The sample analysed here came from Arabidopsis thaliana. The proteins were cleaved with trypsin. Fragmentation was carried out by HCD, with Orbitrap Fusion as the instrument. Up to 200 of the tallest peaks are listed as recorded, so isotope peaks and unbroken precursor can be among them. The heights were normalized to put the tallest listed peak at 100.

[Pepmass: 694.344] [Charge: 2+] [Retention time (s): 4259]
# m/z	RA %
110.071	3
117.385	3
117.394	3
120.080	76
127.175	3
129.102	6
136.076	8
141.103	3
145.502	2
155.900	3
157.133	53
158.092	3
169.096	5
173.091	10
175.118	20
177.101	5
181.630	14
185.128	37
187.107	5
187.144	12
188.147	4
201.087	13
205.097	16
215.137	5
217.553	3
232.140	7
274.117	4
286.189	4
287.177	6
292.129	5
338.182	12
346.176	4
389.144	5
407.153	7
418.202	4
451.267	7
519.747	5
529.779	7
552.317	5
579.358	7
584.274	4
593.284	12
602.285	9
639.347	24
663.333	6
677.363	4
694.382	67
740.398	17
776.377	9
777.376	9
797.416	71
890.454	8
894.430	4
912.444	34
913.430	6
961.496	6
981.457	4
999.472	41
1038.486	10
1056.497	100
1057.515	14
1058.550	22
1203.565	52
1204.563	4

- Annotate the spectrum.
  175.12 y(1) +R; 338.18 y(2) +Y; 451.27 y(3) +L; 552.32 y(4) +T; 639.35 y(5) +S; 740.40 y(6) +T; 797.42 y(7) +G; 912.44 y(8) +D; 999.47 y(9) +S; 1056.50 y(10) +G; 1203.57 y(11) +F; 602.29 y(11)^2; 185.13 b(2) +AL; 158.09 y(1)-17; 894.43 y(8)-18; 981.46 y(9)-18; 1038.49 y(10)-18; 519.75 y(10)-18^2; 593.28 y(11)-18^2; 157.13 a(2); 177.10 int FG-28; 187.14 int TL-28; 205.10 int FG; 215.14 int TL; 274.12 int FGS-18; 292.13 int FGS; 407.15 int FGSD; 120.08 imm(F); 136.08 imm(Y); 188.15 int TL-28+i; 1204.56 y(11)+i

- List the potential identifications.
  ALFGSDGTSTLYR (very strong)

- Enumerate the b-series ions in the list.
  b2.

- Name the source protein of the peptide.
  Glutaminyl-peptide cyclotransferase (QCT, Q84WV9), residues 186 to 198; it is shared, with other genes numbering 3.

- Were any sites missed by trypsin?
  None present.